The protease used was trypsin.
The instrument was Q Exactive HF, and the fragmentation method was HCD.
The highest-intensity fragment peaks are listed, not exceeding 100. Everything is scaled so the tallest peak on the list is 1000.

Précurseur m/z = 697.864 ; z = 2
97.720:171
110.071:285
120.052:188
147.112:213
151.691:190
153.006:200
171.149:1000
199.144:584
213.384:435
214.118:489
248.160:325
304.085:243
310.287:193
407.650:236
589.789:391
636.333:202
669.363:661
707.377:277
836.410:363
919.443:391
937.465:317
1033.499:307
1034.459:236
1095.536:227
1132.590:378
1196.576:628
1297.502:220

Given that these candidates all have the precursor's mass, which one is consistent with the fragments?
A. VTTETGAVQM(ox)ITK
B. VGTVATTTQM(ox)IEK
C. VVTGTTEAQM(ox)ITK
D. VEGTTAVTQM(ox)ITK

Candidate C, VVTGTTEAQM(ox)ITK.

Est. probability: 99%
Fragment assignments: 147.11 -> y_1 | 171.15 -> a_2 | 199.14 -> b_2 | 248.16 -> y_2 | 589.79 -> y_11-H2O^2 | 636.33 -> y_5 | 707.38 -> y_6 | 836.41 -> y_7 | 919.44 -> y_8-H2O | 937.47 -> y_8 | 1095.54 -> y_10 | 1196.58 -> y_11